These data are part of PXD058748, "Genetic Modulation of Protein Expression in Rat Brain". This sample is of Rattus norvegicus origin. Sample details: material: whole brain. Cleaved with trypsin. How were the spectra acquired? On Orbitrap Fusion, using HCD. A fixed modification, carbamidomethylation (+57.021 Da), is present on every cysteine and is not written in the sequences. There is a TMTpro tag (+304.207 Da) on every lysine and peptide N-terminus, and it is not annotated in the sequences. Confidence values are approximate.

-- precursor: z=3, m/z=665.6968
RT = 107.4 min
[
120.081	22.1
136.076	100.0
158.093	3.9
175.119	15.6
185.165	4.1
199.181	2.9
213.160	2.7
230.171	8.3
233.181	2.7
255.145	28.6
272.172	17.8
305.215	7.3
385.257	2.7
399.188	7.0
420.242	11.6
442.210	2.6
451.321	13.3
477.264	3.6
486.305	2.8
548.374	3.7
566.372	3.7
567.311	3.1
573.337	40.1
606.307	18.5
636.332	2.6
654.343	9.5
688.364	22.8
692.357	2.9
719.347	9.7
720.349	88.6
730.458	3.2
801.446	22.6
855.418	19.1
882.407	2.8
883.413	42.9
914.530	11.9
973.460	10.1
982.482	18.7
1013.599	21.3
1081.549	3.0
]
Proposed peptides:
1. DGENYVVLLDSTLPR (very strong)
Modified residues: only the fixed ones | Elemental formula: C82[13C]7H144N20[15N]2O29 | Share of listed intensity explained: 83% | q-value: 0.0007 | Protein: Nodal modulator 1 (Nomo1, D3ZSA9) | Observed mass: 1994.069 Da | Stretches of unproven order: none
Peaks accounted for: Imm-Y 136.08 | y1-NH3 158.09 | y1 175.12 | internal-VL-CO 185.17 | internal-VL 213.16 | y2-NH3 255.15 | y2 272.17 | cleaved tag 305.22 | y3 385.26 | b1 420.24 | b2 477.26 | y4 486.31 | y5 573.34 | b3 606.31 | y6 688.36 | a4 692.36 | b4 720.35 | y7 801.45 | a5 855.42 | b5 883.41 | y8 914.53 | b6 982.48 | y9 1013.60 | b7 1081.55